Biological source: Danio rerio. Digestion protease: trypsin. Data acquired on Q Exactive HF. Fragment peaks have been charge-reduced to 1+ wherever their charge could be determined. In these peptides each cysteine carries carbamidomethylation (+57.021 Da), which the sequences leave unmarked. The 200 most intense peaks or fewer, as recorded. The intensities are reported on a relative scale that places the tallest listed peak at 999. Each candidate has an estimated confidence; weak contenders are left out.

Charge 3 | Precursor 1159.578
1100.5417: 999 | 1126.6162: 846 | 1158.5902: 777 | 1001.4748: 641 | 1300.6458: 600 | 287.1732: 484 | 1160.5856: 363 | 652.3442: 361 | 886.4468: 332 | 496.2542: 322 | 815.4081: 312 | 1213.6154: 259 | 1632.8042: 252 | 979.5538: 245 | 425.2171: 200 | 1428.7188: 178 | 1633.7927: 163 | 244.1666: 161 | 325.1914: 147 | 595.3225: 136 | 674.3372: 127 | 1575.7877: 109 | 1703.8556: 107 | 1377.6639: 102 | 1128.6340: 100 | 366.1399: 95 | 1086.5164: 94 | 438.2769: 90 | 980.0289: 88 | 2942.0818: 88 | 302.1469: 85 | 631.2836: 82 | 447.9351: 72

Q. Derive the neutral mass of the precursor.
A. The neutral mass is 3475.712 Da, from (m/z − 1.00728) × 3.

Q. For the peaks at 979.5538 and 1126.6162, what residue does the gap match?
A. The gap equals 147.0624 and corresponds to phenylalanine (F), which has a residue mass of 147.0684.

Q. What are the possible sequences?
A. LPATTSPPTLFPTNSFTAGFQSIVDAYGVASYR - 99%

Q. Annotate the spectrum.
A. {"425.2171": "y3", "496.2542": "y4", "595.3225": "y5", "652.3442": "y6", "815.4081": "y7", "886.4468": "y8", "979.5538": "b10", "1001.4748": "y9", "1100.5417": "y10", "1126.6162": "b11", "1428.7188": "y13", "1575.7877": "y14", "1632.8042": "y15", "1703.8556": "y16"}

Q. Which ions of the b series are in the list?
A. b10 and b11.

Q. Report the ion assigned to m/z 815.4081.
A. m/z: 815.4081 | Ion: y7 | Description: the last 7 residues (YGVASYR), charge 1+